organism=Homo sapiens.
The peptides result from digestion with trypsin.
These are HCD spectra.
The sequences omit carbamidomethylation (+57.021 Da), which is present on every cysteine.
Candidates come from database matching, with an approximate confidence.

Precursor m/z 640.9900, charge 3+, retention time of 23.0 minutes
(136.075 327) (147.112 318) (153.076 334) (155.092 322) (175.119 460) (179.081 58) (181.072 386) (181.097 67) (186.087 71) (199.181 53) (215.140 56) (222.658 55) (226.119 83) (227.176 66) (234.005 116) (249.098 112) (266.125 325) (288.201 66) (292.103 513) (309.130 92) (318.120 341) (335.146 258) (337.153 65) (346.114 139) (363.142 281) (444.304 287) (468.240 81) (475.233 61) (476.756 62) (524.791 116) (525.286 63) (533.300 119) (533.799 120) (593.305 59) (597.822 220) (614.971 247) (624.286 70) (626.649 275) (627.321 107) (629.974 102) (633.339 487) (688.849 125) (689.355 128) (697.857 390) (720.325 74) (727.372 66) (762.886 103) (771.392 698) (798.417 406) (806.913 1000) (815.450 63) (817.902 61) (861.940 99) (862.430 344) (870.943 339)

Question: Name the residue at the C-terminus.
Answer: That is arginine (R).

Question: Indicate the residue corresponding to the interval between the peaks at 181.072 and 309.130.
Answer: Here the gap is 128.058, a match for glutamine (Q) with its residue mass of 128.059.

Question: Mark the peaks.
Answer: 806.913: y14 2+, 771.392: y13 2+, 292.103: b2-NH3, 633.339: y11 2+, 175.119: y1, 798.417: y7-NH3, 697.857: y12 2+, 181.072: b1, 862.430: y15-NH3 2+, 870.943: y15 2+, 153.076: a1, 444.304: y3, 363.142: b3-NH3, 597.822: y10 2+, 689.355: y12-NH3 2+, 688.849: y12-H2O 2+, 533.799: y9 2+ isotope, 533.300: y9 2+, 524.791: y9-NH3 2+, 762.886: y13-NH3 2+, 861.940: y15-H2O 2+, 309.130: b2, 468.240: y8-NH3 2+, 186.087: int. AN, 288.201: y2, 815.450: y7, 476.756: y8 2+, 222.658: y3 2+

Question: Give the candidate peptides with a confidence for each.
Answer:
* [Carbamyl]-HQAFEAELHANADRIR | 90%

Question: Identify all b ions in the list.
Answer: b1 and b2.